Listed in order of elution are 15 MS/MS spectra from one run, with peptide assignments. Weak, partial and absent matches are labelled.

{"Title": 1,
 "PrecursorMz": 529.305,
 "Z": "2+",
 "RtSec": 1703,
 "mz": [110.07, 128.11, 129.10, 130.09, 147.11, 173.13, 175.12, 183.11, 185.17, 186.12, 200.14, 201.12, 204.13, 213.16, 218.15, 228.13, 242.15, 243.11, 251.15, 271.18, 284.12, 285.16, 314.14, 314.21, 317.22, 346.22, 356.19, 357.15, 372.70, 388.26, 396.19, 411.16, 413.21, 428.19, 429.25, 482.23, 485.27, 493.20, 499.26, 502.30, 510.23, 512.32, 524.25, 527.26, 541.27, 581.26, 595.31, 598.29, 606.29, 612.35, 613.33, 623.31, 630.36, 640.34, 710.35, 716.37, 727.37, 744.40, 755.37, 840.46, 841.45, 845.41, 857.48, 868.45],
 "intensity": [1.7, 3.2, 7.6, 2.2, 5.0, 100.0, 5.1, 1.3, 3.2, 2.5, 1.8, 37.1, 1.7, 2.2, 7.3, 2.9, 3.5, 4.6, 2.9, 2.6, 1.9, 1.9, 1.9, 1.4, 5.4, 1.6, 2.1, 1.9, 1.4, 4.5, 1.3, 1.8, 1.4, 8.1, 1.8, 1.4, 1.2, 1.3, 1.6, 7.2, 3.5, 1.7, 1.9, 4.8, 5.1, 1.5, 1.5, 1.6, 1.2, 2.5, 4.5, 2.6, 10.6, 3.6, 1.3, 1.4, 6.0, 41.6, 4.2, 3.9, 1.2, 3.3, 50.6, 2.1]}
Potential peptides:
1) TVINQNAVAK (99%)
Peak annotations: 147.11 [y1], 218.15 [y2], 317.22 [y3], 388.26 [y4], 502.30 [y5], 630.36 [y6], 744.40 [y7], 372.70 [y7^2], 857.48 [y8], 429.25 [y8^2], 201.12 [b2], 314.21 [b3], 840.46 [b8], 129.10 [y1-H2O], 130.09 [y1-NH3], 200.14 [y2-H2O], 613.33 [y6-NH3], 727.37 [y7-NH3], 183.11 [b2-H2O], 173.13 [a2], 185.17 [int VI-CO], 213.16 [int VI], 228.13 [int IN], 242.15 [int AVA], 243.11 [int NQ], 285.16 [int NAV], 314.14 [int QNA], 356.19 [int INQ], 357.15 [int NQN], 413.21 [int QNAV], 428.19 [int NQNA]

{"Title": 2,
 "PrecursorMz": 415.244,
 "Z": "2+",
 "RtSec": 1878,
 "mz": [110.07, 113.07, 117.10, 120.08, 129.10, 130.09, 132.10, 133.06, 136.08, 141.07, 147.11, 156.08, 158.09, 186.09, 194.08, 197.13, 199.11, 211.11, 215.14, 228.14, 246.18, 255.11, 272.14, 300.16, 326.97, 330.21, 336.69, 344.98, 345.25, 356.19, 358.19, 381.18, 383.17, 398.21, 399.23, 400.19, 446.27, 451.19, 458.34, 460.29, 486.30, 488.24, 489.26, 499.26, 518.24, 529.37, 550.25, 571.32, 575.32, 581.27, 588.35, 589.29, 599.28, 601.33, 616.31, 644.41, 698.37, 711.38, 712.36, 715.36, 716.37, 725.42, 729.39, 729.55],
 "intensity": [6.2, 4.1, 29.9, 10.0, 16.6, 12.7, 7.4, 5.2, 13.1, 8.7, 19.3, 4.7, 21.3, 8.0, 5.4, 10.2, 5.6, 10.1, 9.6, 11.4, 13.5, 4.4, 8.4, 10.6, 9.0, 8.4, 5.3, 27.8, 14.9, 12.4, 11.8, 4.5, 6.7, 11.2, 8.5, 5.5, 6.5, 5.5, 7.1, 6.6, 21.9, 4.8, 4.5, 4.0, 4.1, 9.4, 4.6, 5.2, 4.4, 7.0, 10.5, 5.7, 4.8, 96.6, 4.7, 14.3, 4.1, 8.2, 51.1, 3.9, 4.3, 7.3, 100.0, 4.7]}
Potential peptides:
1) NADAIVVK (95%)
Peak annotations: 147.11 [y1], 246.18 [y2], 345.25 [y3], 458.34 [y4], 529.37 [y5], 186.09 [b2], 129.10 [y1-H2O], 130.09 [y1-NH3], 158.09 [a2]

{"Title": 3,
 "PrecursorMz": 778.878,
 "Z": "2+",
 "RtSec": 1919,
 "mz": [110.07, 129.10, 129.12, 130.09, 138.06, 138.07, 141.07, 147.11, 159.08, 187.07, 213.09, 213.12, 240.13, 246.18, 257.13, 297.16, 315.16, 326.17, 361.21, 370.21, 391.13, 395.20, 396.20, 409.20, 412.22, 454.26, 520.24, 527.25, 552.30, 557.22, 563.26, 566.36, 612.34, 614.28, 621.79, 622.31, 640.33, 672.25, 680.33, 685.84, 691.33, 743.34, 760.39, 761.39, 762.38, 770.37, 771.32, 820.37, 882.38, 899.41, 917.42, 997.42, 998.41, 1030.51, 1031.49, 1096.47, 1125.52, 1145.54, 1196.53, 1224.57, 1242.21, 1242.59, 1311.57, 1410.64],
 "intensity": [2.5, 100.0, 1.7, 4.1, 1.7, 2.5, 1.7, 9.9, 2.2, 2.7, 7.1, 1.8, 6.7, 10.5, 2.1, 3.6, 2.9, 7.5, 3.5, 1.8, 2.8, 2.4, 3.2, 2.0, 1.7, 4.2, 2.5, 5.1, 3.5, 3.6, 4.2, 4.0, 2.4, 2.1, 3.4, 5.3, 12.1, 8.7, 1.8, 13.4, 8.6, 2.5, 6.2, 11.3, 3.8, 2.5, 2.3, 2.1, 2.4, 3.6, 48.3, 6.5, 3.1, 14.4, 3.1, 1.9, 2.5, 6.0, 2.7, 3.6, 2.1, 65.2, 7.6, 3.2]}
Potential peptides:
1) GEKPDLPEGASDDVK (99%)
Peak annotations: 147.11 [y1], 246.18 [y2], 361.21 [y3], 563.26 [y5], 691.33 [y7], 820.37 [y8], 917.42 [y9], 1030.51 [y10], 1145.54 [y11], 1242.59 [y12], 621.79 [y12^2], 685.84 [y13^2], 187.07 [b2], 315.16 [b3], 412.22 [b4], 527.25 [b5], 640.33 [b6], 1196.53 [b12], 1311.57 [b13], 1410.64 [b14], 129.10 [y1-H2O], 130.09 [y1-NH3], 899.41 [y9-H2O], 1224.57 [y12-H2O], 297.16 [b3-H2O], 622.31 [b6-H2O], 159.08 [a2], 770.37 [precursor-NH3^2], 213.09 [int PD], 326.17 [int PDL], 454.26 [int KPDL], 557.22 [int PEGASD]

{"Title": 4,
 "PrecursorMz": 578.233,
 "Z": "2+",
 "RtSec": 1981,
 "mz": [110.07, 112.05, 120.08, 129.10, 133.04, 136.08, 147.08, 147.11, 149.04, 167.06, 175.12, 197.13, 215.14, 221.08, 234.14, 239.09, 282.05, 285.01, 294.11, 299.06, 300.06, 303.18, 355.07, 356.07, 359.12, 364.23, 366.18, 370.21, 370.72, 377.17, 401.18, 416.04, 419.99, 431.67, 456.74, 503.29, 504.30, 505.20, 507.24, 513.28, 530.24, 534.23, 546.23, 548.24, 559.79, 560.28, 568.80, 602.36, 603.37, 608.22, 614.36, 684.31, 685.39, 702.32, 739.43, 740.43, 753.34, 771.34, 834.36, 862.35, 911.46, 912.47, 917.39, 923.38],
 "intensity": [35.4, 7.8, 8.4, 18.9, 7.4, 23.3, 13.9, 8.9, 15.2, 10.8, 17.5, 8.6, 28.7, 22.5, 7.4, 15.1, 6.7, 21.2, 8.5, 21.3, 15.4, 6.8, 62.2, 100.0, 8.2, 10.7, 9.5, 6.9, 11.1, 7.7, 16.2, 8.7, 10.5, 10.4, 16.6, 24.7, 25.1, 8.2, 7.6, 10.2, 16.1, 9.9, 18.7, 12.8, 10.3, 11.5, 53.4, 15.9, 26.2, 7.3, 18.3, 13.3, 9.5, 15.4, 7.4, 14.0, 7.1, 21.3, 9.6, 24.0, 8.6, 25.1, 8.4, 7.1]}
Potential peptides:
1) EDRFPGC(cam)M(ox)AG (70%)
Peak annotations: 147.08 [y2], 294.11 [y3], 608.22 [y6], 401.18 [b3], 548.24 [b4], 702.32 [b6], 862.35 [b7], 431.67 [b7^2], 505.20 [b8^2], 530.24 [b4-H2O], 684.31 [b6-H2O], 834.36 [a7], 546.23 [precursor-CH4SO^2], 120.08 [imm F], 133.04 [imm C(cam)]

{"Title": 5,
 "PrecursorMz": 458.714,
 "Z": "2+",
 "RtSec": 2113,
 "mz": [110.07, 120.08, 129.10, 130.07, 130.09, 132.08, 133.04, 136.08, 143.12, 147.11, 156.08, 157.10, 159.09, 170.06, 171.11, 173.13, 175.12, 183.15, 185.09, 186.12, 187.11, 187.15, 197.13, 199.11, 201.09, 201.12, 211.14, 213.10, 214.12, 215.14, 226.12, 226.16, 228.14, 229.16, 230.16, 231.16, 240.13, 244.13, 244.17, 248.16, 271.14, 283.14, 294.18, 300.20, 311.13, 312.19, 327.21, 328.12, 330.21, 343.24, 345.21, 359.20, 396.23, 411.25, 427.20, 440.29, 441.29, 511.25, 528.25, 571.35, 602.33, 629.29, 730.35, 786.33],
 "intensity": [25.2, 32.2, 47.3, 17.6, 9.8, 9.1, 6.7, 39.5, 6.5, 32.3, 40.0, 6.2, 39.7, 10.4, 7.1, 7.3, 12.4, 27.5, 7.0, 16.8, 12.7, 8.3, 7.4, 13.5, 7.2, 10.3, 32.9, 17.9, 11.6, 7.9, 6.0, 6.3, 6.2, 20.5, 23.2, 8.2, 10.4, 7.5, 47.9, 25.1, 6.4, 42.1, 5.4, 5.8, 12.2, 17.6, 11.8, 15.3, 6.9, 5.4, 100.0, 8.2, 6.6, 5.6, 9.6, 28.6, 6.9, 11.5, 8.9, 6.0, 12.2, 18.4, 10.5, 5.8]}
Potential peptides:
1) WTTTVDGH (95%)
Peak annotations: 156.08 [y1], 213.10 [y2], 328.12 [y3], 427.20 [y4], 528.25 [y5], 629.29 [y6], 730.35 [y7], 110.07 [imm H], 159.09 [imm W]

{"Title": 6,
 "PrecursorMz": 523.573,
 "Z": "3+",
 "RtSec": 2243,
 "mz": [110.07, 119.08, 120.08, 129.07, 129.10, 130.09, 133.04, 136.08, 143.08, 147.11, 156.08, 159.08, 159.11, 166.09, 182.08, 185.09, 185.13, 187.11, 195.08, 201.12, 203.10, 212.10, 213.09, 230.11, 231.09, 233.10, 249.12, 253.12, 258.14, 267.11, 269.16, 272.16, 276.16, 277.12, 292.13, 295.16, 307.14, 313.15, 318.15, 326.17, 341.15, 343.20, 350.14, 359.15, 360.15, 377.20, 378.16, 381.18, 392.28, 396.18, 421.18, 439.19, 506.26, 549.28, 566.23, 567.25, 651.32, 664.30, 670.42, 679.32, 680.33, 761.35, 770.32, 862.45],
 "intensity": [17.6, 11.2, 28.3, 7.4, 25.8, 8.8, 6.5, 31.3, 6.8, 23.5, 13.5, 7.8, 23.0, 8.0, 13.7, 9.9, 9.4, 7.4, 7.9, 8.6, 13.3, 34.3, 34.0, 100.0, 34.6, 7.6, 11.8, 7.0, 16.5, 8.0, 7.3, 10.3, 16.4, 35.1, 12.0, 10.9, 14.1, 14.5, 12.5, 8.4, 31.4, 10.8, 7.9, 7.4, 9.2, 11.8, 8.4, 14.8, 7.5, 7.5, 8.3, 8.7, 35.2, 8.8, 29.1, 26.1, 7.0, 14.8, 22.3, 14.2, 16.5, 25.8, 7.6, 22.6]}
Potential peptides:
1) GGHADAGLEPDLEC(cam)K (99%)
Peak annotations: 147.11 [y1], 307.14 [y2], 664.30 [y5], 761.35 [y6], 381.18 [y6^2], 566.23 [b7], 679.32 [b8], 129.10 [y1-H2O], 130.09 [y1-NH3], 651.32 [a8], 110.07 [imm H], 133.04 [imm C(cam)]

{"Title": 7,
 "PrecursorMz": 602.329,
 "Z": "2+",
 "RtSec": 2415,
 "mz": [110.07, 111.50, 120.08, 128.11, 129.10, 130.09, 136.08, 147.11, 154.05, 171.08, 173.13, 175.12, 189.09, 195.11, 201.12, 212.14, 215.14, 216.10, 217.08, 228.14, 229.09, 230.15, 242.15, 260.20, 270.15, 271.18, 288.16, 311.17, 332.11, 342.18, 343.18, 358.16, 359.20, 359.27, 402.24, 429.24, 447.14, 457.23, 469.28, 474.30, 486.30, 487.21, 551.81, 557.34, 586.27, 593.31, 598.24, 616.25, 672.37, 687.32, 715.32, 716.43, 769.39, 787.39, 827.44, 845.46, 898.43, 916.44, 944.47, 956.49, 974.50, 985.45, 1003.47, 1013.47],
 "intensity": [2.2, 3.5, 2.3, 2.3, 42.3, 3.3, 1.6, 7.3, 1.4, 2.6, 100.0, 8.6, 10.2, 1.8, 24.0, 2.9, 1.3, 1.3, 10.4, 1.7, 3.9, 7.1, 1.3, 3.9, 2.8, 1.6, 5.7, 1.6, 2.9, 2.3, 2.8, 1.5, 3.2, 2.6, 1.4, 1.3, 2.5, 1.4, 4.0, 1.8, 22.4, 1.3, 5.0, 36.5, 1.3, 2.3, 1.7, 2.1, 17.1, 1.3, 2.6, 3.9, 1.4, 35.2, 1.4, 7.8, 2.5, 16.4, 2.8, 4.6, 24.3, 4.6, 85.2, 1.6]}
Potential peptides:
1) TKEELEDVIK (90%)
Peak annotations: 147.11 [y1], 260.20 [y2], 359.27 [y3], 474.30 [y4], 716.43 [y6], 845.46 [y7], 974.50 [y8], 551.81 [y9^2], 230.15 [b2], 359.20 [b3], 944.47 [b8], 129.10 [y1-H2O], 130.09 [y1-NH3], 827.44 [y7-H2O], 956.49 [y8-H2O], 212.14 [b2-H2O], 593.31 [precursor-H2O^2]

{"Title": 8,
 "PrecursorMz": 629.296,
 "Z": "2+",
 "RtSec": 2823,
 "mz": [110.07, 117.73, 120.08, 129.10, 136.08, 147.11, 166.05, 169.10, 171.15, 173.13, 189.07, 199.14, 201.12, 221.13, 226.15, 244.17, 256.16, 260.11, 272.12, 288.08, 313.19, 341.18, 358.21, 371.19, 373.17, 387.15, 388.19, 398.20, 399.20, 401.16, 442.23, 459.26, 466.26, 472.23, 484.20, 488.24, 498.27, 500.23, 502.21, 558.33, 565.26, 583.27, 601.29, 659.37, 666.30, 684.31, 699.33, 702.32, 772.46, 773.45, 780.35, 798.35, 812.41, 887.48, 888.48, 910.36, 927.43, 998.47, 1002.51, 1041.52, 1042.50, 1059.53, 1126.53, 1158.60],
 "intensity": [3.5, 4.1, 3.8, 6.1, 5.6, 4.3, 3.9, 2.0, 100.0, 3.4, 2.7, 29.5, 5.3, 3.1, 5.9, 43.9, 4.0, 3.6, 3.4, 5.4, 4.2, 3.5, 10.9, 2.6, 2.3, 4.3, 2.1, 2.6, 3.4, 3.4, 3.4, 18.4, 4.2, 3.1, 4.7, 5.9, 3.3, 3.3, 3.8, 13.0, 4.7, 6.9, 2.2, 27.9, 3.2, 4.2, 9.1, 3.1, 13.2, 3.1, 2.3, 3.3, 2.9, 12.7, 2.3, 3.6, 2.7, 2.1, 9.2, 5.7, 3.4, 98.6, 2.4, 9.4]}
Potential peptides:
1) MGAADLPNPDEK (85%)
Peak annotations: 147.11 [y1], 488.24 [y4], 699.33 [y6], 812.41 [y7], 927.43 [y8], 998.47 [y9], 1126.53 [y11], 189.07 [b2], 260.11 [b3], 129.10 [y1-H2O], 373.17 [y3-H2O], 398.20 [y7-NH3^2]

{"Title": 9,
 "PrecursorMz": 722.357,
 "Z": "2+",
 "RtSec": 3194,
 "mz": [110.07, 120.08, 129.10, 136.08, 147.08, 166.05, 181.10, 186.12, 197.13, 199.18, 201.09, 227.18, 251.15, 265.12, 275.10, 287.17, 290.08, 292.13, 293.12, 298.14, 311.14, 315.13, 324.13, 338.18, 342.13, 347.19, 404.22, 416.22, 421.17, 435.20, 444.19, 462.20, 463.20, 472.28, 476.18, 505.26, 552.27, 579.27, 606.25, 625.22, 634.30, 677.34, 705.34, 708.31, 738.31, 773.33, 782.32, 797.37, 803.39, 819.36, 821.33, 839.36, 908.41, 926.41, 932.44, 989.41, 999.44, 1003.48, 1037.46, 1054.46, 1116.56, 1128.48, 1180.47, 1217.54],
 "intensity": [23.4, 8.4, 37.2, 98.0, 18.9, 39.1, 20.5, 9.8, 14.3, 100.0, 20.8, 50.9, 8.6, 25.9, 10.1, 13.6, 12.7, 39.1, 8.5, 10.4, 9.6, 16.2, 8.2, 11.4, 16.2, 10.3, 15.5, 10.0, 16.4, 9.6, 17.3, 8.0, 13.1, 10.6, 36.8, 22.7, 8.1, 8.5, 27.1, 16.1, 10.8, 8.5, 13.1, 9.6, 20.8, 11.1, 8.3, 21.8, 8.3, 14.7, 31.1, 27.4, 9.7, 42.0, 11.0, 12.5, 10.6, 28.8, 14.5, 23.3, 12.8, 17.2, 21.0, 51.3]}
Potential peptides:
1) LIYQEYETGKEA (99%)
Peak annotations: 347.19 [y3], 404.22 [y4], 505.26 [y5], 634.30 [y6], 797.37 [y7], 926.41 [y8], 1054.46 [y9], 1217.54 [y10], 227.18 [b2], 201.09 [y2-H2O], 908.41 [y8-H2O], 199.18 [a2], 287.17 [int TGK], 416.22 [int ETGK], 421.17 [int YQE], 136.08 [imm Y]

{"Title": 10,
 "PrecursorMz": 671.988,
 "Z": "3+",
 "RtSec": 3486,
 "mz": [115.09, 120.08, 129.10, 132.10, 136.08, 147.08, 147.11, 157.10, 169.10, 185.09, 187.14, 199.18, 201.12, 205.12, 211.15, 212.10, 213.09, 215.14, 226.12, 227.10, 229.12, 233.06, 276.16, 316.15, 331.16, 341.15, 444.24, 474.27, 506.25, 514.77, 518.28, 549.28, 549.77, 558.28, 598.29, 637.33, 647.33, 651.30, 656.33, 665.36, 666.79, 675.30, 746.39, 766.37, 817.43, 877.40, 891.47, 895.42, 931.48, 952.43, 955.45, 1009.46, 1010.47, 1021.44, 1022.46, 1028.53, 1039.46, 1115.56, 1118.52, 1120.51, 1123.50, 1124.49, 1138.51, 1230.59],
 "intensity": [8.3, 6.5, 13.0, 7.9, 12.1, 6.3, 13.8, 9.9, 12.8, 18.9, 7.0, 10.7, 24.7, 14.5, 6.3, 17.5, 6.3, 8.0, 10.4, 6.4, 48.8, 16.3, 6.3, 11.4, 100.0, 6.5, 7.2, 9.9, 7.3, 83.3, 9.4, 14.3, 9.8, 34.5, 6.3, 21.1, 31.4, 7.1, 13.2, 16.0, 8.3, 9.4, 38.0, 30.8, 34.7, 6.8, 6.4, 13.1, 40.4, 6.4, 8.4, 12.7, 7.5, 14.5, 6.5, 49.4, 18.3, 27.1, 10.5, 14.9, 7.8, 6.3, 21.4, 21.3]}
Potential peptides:
1) DPNKPLPENNEEYRDAL (99%)
Peak annotations: 132.10 [y1], 474.27 [y4], 637.33 [y5], 766.37 [y6], 895.42 [y7], 1009.46 [y8], 1123.50 [y9], 675.30 [y11^2], 213.09 [b2], 665.36 [b6], 891.47 [b8], 877.40 [y7-H2O], 666.79 [y11-NH3^2], 1230.59 [b11-H2O], 185.09 [a2], 136.08 [imm Y]

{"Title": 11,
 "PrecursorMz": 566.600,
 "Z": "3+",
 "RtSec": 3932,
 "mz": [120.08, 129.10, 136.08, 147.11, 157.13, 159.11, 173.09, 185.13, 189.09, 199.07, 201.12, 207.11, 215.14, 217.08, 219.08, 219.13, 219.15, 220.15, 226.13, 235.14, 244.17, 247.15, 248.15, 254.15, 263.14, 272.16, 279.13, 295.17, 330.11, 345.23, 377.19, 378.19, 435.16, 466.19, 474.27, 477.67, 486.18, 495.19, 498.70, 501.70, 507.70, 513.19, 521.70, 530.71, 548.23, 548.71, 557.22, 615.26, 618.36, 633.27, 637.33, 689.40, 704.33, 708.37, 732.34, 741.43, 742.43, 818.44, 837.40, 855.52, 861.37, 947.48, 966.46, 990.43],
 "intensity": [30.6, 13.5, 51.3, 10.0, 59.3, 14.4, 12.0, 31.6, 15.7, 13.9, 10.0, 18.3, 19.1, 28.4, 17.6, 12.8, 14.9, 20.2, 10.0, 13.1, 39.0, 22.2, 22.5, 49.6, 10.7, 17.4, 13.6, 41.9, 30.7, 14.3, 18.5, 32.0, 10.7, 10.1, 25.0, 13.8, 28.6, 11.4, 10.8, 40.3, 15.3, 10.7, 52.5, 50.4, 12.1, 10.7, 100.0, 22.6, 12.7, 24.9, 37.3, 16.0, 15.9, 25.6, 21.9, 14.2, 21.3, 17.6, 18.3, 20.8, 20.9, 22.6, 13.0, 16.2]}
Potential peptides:
1) REDMTVEEAYELGR (99%)
Peak annotations: 345.23 [y3], 474.27 [y4], 637.33 [y5], 708.37 [y6], 837.40 [y7], 966.46 [y8], 633.27 [b5], 732.34 [b6], 861.37 [b7], 990.43 [b8], 615.26 [b5-H2O], 136.08 [imm Y]

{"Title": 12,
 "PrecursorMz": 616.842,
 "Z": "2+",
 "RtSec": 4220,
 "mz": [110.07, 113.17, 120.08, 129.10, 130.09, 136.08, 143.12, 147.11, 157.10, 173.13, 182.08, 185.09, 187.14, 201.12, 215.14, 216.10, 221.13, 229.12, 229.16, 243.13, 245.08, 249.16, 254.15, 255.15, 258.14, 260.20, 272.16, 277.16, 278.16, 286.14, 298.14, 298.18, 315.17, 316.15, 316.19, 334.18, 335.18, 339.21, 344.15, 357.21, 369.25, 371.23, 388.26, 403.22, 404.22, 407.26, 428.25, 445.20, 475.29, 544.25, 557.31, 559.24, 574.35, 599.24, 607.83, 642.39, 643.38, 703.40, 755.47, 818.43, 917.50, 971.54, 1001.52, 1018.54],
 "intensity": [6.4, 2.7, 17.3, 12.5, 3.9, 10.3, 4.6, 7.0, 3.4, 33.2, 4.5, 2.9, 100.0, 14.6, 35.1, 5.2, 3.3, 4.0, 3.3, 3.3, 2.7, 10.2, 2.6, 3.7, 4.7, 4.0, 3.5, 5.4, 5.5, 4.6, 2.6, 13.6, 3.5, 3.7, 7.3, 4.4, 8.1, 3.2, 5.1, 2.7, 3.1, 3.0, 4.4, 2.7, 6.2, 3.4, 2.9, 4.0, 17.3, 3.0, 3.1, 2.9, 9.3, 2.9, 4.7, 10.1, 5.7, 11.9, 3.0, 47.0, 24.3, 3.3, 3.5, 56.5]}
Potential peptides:
1) TLTVDEVSQLK (99%)
Peak annotations: 147.11 [y1], 260.20 [y2], 388.26 [y3], 475.29 [y4], 574.35 [y5], 703.40 [y6], 818.43 [y7], 917.50 [y8], 1018.54 [y9], 215.14 [b2], 316.19 [b3], 129.10 [y1-H2O], 130.09 [y1-NH3], 371.23 [y3-NH3], 1001.52 [y9-NH3], 557.31 [y10-H2O^2], 298.18 [b3-H2O], 187.14 [a2], 607.83 [precursor-H2O^2], 173.13 [int TV-CO], 201.12 [int TV], 216.10 [int SQ], 229.12 [int EV], 245.08 [int DE], 298.14 [int TVD-H2O], 315.17 [int VSQ], 316.15 [int TVD], 344.15 [int VDE], 445.20 [int TVDE]

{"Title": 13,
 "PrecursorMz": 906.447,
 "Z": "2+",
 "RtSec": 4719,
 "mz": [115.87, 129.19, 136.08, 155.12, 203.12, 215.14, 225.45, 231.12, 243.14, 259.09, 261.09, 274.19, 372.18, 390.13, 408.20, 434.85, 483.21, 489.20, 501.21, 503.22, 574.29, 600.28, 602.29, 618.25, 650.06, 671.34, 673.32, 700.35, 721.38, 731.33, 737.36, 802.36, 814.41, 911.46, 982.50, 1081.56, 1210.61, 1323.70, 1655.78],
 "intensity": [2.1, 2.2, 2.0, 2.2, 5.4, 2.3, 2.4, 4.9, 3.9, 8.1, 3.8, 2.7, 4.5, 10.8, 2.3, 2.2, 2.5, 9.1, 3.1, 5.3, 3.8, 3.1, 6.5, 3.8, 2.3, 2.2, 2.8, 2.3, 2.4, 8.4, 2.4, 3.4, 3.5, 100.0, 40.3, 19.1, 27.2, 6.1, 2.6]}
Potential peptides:
1) VMEEIEVAPPQEGEVR (99%)
Peak annotations: 274.19 [y2], 814.41 [y7], 911.46 [y8], 982.50 [y9], 1081.56 [y10], 1210.61 [y11], 1323.70 [y12], 231.12 [b2], 489.20 [b4], 602.29 [b5], 731.33 [b6], 203.12 [a2], 574.29 [a5], 215.14 [int EI-CO], 243.14 [int EI], 259.09 [int EE], 261.09 [int ME], 372.18 [int EEI], 503.22 [int MEEI]

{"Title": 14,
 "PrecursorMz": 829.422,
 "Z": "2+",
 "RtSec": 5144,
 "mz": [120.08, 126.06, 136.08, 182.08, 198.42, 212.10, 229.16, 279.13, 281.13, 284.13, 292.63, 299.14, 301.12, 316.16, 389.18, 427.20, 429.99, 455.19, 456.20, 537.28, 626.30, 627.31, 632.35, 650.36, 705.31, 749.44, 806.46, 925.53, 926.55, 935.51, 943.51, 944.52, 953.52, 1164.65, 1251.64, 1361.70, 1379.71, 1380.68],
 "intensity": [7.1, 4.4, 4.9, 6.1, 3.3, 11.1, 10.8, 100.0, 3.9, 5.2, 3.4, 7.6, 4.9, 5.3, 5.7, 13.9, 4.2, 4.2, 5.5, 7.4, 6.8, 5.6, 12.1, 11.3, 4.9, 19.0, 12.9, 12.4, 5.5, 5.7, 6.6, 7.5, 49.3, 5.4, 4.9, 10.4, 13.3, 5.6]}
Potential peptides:
1) LQHGTIVGFPNSQPY (99%)
Peak annotations: 182.08 [y1], 279.13 [y2], 537.28 [b5], 650.36 [b6], 749.44 [b7], 806.46 [b8], 953.52 [b9], 1251.64 [b12], 1379.71 [b13], 389.18 [y3-H2O], 632.35 [b6-H2O], 935.51 [b9-H2O], 1361.70 [b13-H2O], 925.53 [a9], 212.10 [int PN], 281.13 [int PNS-H2O], 299.14 [int PNS], 427.20 [int PNSQ], 120.08 [imm F], 136.08 [imm Y]

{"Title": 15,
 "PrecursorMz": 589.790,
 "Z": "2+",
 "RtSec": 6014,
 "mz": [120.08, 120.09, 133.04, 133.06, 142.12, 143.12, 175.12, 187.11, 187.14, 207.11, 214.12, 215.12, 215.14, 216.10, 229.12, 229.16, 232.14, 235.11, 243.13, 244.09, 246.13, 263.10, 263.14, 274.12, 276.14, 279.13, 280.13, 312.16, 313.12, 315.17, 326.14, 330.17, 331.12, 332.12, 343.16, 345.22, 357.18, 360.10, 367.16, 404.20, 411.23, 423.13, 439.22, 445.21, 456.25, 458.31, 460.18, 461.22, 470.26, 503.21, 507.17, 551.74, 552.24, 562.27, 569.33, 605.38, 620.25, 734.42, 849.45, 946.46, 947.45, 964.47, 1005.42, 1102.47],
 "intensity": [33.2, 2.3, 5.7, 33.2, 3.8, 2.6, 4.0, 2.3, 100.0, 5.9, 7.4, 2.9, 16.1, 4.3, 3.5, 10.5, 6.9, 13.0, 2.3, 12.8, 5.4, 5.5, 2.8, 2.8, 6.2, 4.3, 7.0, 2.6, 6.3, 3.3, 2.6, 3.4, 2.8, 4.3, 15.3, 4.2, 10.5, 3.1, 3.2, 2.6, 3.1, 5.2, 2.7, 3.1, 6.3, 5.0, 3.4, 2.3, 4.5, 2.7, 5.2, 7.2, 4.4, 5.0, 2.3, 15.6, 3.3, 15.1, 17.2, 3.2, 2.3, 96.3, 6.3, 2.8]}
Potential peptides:
1) VNELLDQSFN (99%)
Peak annotations: 133.06 [y1], 280.13 [y2], 367.16 [y3], 214.12 [b2], 343.16 [b3], 456.25 [b4], 569.33 [b5], 263.10 [y2-NH3], 947.45 [y8-H2O], 326.14 [b3-NH3], 439.22 [b4-NH3], 315.17 [a3], 313.12 [int DQS-H2O], 331.12 [int DQS], 357.18 [int NEL], 470.26 [int NELL], 120.08 [imm F]

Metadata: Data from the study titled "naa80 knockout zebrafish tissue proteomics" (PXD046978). The sample is from Danio rerio. Recorded for this sample: material: gut; genotype: wild type. Protein cleavage by trypsin. Acquired on Orbitrap Exploris 480 with HCD.